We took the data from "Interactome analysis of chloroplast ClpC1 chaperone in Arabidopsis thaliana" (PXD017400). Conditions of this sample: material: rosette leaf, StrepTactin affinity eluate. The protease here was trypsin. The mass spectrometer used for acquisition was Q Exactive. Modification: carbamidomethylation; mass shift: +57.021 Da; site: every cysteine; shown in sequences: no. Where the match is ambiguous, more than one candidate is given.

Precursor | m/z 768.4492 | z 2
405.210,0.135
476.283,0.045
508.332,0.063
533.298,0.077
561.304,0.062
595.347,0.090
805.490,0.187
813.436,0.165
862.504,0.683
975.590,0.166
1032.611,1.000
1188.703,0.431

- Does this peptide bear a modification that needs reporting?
  None.

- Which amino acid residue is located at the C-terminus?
  Lysine, i.e. K.

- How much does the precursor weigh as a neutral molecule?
  Applying (m/z − 1.00728) × 2 yields 1534.884 Da.

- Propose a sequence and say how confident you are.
  AYLGVGLGPLSFLTK
Conf.: secure

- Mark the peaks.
  m/z 1032.611: y10
m/z 862.504: y8
m/z 1188.703: y12
m/z 805.490: y7
m/z 975.590: y9
m/z 405.210: b4
m/z 595.347: y5
m/z 561.304: b6

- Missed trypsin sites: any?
  None were missed.

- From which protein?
  Zeaxanthin epoxidase, chloroplastic (ZEP, Q9FGC7), residues 450 to 464 (other genes whose proteins hold it: 3).

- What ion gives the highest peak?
  The ion y10 accounts for m/z 1032.611: the last 10 residues (GLGPLSFLTK), charge 1+.